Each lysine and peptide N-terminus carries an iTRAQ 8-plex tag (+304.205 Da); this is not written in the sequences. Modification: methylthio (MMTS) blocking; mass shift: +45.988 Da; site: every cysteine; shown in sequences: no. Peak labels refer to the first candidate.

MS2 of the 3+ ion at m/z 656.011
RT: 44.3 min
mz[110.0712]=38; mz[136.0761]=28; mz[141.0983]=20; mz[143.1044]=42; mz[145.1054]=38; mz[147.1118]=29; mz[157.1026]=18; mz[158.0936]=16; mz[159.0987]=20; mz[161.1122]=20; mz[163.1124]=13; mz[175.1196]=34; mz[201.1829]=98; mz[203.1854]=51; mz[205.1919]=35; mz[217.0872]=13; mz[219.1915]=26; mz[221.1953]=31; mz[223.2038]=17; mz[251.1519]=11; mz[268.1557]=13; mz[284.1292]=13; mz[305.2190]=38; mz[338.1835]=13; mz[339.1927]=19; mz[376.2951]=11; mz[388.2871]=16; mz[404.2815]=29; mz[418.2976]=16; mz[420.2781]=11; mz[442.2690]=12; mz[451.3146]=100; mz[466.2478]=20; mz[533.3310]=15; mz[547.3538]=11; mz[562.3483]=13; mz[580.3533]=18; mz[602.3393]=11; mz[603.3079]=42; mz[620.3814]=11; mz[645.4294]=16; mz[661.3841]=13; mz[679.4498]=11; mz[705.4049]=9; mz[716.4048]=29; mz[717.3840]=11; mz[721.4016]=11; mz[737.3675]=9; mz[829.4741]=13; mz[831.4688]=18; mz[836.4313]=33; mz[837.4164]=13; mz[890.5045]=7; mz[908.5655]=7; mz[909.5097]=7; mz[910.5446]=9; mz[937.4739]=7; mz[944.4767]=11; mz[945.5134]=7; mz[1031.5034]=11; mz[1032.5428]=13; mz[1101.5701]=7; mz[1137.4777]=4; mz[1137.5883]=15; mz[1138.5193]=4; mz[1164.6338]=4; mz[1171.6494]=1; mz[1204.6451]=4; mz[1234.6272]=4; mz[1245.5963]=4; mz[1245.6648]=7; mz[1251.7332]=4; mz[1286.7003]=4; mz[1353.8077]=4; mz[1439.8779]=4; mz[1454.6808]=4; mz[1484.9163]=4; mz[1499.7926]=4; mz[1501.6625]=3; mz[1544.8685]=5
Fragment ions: 175.1196 y1 +R, 338.1835 y2 +Y, 466.2478 y3 +Q, 603.3079 y4 +H, 829.4741 y6 +LL, 944.4767 y7 +D, 404.2815 b1 +V, 533.3310 b2 +E, 721.4016 b4 +ST, 836.4313 b5 +D, 158.0936 y1-NH3, 602.3393 b3-H2O, 110.0712 Imm-H, 136.0761 Imm-Y
Best hit: VESTDVSDLLHQYR [0.99]
Formula: C78[13C]7H136N23[15N]O29
Share of listed intensity explained: 23%
Bonds covered: 10 of 13
Protein match: Proteasome subunit beta type-8 (PSMB8, P28062)
Organism: Homo sapiens
Stretches of unproven order: S3-T4, V6-S7

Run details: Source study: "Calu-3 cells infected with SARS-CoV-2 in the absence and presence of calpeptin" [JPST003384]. Biological source: Homo sapiens. The study examines how the proteome of the human lung adenocarcinoma cell line Calu-3 changes on SARS-CoV-2 infection. Infection was done with and without calpeptin, a cysteine protease inhibitor that acts on the viral protease Mpro and on host cathepsin L and calpain. Each sample was fractionated, apparently by cation exchange, and the fractions were analysed by LC-MS/MS. Sample details: strain: Calu-3; material: cells. Protein cleavage by trypsin. Instrument | TripleTOF 5600.